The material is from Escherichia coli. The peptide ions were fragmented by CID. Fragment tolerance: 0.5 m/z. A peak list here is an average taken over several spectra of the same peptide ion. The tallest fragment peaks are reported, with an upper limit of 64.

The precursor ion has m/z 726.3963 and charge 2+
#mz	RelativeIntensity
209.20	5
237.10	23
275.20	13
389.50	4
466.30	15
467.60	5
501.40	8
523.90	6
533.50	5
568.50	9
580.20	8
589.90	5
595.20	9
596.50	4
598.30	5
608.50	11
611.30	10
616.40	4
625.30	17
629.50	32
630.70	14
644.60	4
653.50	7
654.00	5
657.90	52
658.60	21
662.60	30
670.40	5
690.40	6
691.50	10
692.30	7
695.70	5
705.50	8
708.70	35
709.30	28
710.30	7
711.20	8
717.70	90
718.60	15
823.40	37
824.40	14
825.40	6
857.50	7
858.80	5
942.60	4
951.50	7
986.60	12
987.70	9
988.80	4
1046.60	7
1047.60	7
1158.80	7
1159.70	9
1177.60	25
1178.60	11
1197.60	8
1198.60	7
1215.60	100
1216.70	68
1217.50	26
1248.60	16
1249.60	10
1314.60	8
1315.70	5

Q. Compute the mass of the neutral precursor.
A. By the relation M = (m/z − 1.00728) × 2, M is 1450.778 Da.

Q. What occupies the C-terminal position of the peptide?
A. Lysine, symbol K.

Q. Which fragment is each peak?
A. y3 +AGK at 275.20; y5 +LL at 501.40; y6 +K at 629.50; y8 +LD at 857.50; y9 +E at 986.60; y11 +GD at 1158.80; y12 +G at 1215.60; y12^2 at 608.50; y13 +V at 1314.60; y13^2 at 657.90; b2 +HV at 237.10; b5 +GGD at 466.30; b6 +E at 595.20; b8 +LD at 823.40; b9 +K at 951.50; b11 +LL at 1177.60; b12 +A at 1248.60; y6-H2O at 611.30; y12-H2O at 1197.60; b7-H2O at 690.40; b10-H2O at 1046.60; b11-H2O at 1159.70; a2 at 209.20; precursor-H2O^2 at 717.70; b8 M+1 at 824.40; y9 M+1 at 987.70; b11 M+1 at 1178.60; y12 M+1 at 1216.70; b12 M+1 at 1249.60; y13 M+1 at 1315.70

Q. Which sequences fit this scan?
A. HVGGDELDKLLAGK
How sure: 99%

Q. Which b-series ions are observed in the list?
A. b2, b5, b6, b8, b9, b11 and b12.

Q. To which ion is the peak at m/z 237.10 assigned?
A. Ion b2 is the peak at m/z 237.10: the first 2 residues (HV), charge 1+.

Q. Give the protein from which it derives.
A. Phosphate-specific transport system accessory protein PhoU (phoU, P0A9K7), residues 224 to 237.

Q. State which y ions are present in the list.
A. y3, y5, y6, y8, y9, y11, y12 and y13.